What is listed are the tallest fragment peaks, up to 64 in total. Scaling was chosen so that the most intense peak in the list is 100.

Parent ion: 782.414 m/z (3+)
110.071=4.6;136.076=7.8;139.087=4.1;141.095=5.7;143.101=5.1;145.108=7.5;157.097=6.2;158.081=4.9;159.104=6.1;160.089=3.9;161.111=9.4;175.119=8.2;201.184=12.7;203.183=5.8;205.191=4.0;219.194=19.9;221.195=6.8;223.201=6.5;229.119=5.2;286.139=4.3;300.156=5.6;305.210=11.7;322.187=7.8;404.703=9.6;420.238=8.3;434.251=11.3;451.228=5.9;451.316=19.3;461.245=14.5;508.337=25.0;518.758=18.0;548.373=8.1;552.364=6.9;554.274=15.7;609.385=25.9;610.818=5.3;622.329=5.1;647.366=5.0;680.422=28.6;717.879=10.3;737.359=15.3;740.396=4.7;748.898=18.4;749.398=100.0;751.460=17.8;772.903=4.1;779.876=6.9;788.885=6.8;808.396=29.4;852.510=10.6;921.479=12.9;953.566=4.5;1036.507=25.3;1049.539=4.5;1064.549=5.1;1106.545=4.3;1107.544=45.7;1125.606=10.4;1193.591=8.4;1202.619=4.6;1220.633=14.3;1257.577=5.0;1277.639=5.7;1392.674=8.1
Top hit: [iTRAQ8plex]-DTTDALDALGN[Deamidated]TTAATGK[iTRAQ8plex]
Confidence: 95%
Modified residues: an iTRAQ 8-plex tag on the N-terminus, deamidation on N11 and an iTRAQ 8-plex tag on K18; Monoisotopic mass: 2344.2219 Da; Explained intensity: 45%; Source protein: H(+)-exporting diphosphatase (vppIb, Q3LEI9); Residues: 16-33; Species: Phaeodactylum tricornutum; Order not fixed by the main ion series: none
Explained peaks: {"1107.544": "b8", "808.396": "b5", "680.422": "y4", "609.385": "y3", "1036.507": "b7", "508.337": "y2", "451.316": "y1", "751.460": "y5", "737.359": "b4", "1220.633": "b9", "921.479": "b6", "305.210": "whole tag", "852.510": "y6", "1125.606": "y9", "420.238": "b1", "1392.674": "b11", "1277.639": "b10", "300.156": "internal DAL", "229.119": "internal LD", "622.329": "b3", "1202.619": "b9-H2O", "286.139": "internal LGN[Deamidated]"}

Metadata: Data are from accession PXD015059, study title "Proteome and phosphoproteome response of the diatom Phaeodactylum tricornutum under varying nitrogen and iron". Sample from Phaeodactylum tricornutum. Recorded for this sample: material: cells. Proteolysis: trypsin. Which instrument? LTQ Orbitrap Velos.